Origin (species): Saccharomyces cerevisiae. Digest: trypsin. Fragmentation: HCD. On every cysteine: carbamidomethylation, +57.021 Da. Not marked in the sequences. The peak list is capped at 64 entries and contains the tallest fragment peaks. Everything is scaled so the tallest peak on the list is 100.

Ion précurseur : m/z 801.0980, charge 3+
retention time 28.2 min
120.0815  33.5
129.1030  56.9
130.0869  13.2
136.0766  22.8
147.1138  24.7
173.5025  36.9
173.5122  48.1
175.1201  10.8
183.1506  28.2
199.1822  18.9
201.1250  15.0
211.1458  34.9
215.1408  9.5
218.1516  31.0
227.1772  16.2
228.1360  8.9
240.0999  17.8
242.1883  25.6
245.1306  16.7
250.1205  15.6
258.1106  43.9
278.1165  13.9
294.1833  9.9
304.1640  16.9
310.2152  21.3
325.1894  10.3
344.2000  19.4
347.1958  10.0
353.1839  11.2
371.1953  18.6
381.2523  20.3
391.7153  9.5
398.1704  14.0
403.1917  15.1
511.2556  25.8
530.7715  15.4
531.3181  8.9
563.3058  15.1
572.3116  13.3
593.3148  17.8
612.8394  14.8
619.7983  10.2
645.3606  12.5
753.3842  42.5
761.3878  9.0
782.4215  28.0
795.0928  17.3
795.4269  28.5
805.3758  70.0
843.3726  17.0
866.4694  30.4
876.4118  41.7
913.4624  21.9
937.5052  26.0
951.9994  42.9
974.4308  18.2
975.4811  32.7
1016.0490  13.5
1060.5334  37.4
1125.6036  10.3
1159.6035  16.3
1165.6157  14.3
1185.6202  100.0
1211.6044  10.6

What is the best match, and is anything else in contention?
EQLKPFVVDSVVFMHNAIEAK
How sure: 99%
Not ruled out: none close

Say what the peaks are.
- 147.1138: y1
- 218.1516: y2
- 347.1958: y3
- 531.3181: y5
- 645.3606: y6
- 782.4215: y7
- 391.7153: y7(2+)
- 913.4624: y8
- 1060.5334: y9
- 530.7715: y9(2+)
- 1159.6035: y10
- 951.9994: y17(2+)
- 1016.0490: y18(2+)
- 258.1106: b2
- 371.1953: b3
- 572.3116: b10(2+)
- 129.1030: y1-H2O
- 130.0869: y1-NH3
- 201.1250: y2-NH3
- 240.0999: b2-H2O
- 353.1839: b3-H2O
- 1125.6036: b10-H2O
- 563.3058: b10-H2O(2+)
- 612.8394: b11-H2O(2+)
- 795.0928: parent-H2O(3+)
- 795.4269: parent-NH3(3+)
- 344.2000: int PFV
- 120.0815: imm(F)
Likely also present: NYINDNGLSLIPLVAPSTTDER, 3+, precursor 801.42. Ions: y1 175.1201, b2 278.1165, y2 304.1640, y7 805.3758, y8 876.4118, y9 975.4811, y11 1185.6202